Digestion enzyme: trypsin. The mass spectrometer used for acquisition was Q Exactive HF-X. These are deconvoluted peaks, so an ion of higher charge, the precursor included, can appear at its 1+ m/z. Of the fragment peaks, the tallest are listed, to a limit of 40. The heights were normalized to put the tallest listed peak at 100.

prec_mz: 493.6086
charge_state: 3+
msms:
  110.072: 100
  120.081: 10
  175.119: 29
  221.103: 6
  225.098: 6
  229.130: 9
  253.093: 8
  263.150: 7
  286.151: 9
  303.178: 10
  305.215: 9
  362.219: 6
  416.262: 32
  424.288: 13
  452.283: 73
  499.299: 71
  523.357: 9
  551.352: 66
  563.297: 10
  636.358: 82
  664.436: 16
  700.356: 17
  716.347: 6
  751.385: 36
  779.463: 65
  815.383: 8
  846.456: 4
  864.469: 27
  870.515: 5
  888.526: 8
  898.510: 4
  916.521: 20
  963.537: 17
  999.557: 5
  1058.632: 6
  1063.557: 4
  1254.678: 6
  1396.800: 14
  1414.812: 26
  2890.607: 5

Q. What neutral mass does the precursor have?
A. 1477.804 Da, obtained as 3 × (m/z − 1.00728).

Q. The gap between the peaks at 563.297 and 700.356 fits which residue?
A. The observed gap, 137.059, agrees with the residue mass of histidine (H), 137.059.

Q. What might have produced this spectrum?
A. [TMTpro]-FVLDHM[Oxidation]IQR
Estimated confidence: near certain

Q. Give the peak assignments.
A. y1 (175.119), y2 (303.178), y3 (416.262), y4 (563.297), y5 (700.356), y6 (815.383), b1 (452.283), b2 (551.352), b3 (664.436), b4 (779.463), b5 (916.521), b6 (1063.557), y2-NH3 (286.151), y4-CH4SO (499.299), y5-CH4SO (636.358), y6-CH4SO (751.385), y7-CH4SO (864.469), y8-CH4SO (963.537), b5-H2O (898.510), b6-CH4SO (999.557), a1 (424.288), a2 (523.357), a5 (888.526), internal-DH-CO (225.098), internal-DH (253.093), imm H (110.072), imm F (120.081), whole tag (305.215)

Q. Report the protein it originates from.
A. Dehydrogenase/reductase SDR family member 7 (DHRS7, A0A9F2N9N0), residues 171 to 179.

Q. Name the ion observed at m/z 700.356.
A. The ion y5 gives the peak at m/z 700.356; it corresponds to the last 5 residues (HMIQR), charge 1+.

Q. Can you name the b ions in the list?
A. b1, b2, b3, b4, b5 and b6.